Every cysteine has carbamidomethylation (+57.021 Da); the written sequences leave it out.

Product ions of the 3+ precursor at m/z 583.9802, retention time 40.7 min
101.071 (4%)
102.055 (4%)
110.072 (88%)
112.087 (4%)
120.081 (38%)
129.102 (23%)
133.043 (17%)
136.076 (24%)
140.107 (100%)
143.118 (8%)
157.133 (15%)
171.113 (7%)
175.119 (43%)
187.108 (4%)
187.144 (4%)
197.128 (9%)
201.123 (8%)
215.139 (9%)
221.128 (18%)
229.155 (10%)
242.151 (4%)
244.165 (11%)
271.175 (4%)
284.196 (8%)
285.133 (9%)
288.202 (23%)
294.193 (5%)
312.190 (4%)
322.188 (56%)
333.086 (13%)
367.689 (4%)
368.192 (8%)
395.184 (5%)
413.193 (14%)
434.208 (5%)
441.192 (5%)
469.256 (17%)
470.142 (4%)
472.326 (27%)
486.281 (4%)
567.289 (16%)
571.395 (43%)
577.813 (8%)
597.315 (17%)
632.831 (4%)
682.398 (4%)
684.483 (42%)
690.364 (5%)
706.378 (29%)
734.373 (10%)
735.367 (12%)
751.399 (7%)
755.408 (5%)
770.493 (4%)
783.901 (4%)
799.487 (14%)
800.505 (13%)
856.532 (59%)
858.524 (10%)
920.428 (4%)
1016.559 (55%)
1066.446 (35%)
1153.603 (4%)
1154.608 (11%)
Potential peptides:
- K[Propionyl]HFQHCGDIVK[Propionyl]IR (80%)
- [Propionyl]-KHFQHCGDIVK[Propionyl]IR (10%)
Protein match: Nucleolar protein 13 (NOP13, P53883)
Organism: Saccharomyces cerevisiae
Precursor neutral mass: 1748.919 Da
Fragment annotation (best match):
101.071  imm. Q
110.072  imm. H
112.087  imm. R-NH3
120.081  imm. F
133.043  imm. C(cam)
157.133  a1
175.119  y1
271.175  y2-NH3
284.196  internal VK[Propionyl]
285.133  internal HF
288.202  y2
294.193  a2
322.188  b2
333.086  internal CGD
367.689  b5^2
413.193  internal HFQ
469.256  b3
470.142  internal HCGD
472.326  y3
571.395  y4
597.315  b4
632.831  y10-NH3^2
684.483  y5
706.378  a5
734.373  b5
856.532  y7
1016.559  y8
1066.446  b8
1153.603  y9

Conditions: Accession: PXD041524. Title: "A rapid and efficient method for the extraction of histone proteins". Sample species: Saccharomyces cerevisiae. The proteins were cleaved with trypsin. Data were collected on Q Exactive HF.